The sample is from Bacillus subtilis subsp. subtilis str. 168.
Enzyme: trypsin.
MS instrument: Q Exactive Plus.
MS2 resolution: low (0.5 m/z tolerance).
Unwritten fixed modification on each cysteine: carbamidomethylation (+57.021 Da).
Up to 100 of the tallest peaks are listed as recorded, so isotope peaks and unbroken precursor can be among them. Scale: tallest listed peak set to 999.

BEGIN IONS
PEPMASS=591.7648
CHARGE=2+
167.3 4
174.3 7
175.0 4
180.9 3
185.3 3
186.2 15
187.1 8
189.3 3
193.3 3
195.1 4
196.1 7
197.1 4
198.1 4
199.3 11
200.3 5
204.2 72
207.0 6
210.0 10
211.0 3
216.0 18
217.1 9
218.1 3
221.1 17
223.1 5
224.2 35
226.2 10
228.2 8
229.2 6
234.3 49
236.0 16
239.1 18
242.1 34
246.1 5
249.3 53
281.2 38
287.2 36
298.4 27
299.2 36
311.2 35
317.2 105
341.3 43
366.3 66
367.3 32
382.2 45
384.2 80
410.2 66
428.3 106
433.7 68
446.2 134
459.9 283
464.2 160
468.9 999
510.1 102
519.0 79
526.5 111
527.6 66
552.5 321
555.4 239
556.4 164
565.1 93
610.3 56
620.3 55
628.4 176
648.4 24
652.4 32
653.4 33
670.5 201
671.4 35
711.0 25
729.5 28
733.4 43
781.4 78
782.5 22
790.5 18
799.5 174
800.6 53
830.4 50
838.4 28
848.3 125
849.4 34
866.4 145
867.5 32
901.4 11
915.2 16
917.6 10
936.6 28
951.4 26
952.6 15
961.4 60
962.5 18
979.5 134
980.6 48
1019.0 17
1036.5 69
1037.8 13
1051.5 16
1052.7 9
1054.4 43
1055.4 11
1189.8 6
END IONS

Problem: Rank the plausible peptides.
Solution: MDHEDTHLGK (confidence 99%)

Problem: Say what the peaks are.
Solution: {"204.2": "y2", "317.2": "y3", "555.4": "y5", "670.5": "y6", "799.5": "y7", "936.6": "y8", "468.9": "y8++", "526.5": "y9++", "384.2": "b3", "628.4": "b5", "866.4": "b7", "979.5": "b8", "1036.5": "b9", "299.2": "y3-H2O", "652.4": "y6-H2O", "653.4": "y6-NH3", "781.4": "y7-H2O", "459.9": "y8-H2O++", "366.3": "b3-H2O", "610.3": "b5-H2O", "848.3": "b7-H2O", "961.4": "b8-H2O", "838.4": "a7", "951.4": "a8", "671.4": "y6 iso1", "800.6": "y7 iso1", "849.4": "b7-H2O iso1", "867.5": "b7 iso1", "962.5": "b8-H2O iso1", "980.6": "b8 iso1"}

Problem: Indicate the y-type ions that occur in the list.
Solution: y2, y3, y5, y6, y7, y8 and y9.